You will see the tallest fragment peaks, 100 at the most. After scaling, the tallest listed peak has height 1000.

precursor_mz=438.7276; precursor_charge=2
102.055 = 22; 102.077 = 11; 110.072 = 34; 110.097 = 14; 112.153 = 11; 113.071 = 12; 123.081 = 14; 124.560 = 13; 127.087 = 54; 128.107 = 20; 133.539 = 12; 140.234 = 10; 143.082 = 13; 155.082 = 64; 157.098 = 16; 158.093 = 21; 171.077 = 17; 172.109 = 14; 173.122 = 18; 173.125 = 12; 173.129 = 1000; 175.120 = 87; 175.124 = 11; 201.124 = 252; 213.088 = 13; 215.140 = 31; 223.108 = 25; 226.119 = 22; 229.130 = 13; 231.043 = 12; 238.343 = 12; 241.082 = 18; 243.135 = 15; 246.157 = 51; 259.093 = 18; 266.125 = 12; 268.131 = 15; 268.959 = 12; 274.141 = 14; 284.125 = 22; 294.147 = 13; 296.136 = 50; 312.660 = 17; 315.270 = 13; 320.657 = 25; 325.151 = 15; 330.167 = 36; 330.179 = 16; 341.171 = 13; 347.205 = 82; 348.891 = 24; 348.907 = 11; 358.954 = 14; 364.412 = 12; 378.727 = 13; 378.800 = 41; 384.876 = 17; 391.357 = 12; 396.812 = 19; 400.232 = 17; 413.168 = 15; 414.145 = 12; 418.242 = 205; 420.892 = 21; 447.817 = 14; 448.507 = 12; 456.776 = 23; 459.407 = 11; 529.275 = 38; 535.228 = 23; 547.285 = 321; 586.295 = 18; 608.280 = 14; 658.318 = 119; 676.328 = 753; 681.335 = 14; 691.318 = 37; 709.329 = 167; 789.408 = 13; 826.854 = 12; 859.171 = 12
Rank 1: SLEEATAR, high, 99%
Formula: C35H61N11O15 | Theoretical neutral mass: 875.4349 Da | Observed mass: 875.441 Da | Cleavage: one end was not made by the enzyme
Peak identities: y1 175.120, y2 246.157, y3 347.205, y4 418.242, y5 547.285, y6 676.328, y7 789.408, b2 201.124, b3 330.167, y1-NH3 158.093, y2-NH3 229.130, y3-NH3 330.179, y4-H2O 400.232, y5-H2O 529.275, y6-H2O 658.318, a2 173.129, int(LE-CO) 215.140, int(EE-H2O) 241.082, int(LE) 243.135, int(EE) 259.093, imm E 102.055

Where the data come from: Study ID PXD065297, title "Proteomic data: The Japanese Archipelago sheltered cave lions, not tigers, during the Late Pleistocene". Modern bone powder (20 mg) incubated in 50 mM ammonium bicarbonate at 65 °C, BCA-quantified, 20 µg digested overnight with trypsin, C18 StageTip cleanup; nanoLC C18 15 cm column, 77-min gradient, Orbitrap DDA. Conditions of this sample: organism: Panthera leo; material: bone; setting: modern museum specimen; extract: ammonium bicarbonate extraction, trypsin digestion. Digestion of the proteins employed trypsin. Mass spectrometer: Orbitrap Exploris 480. Fragmentation method: HCD.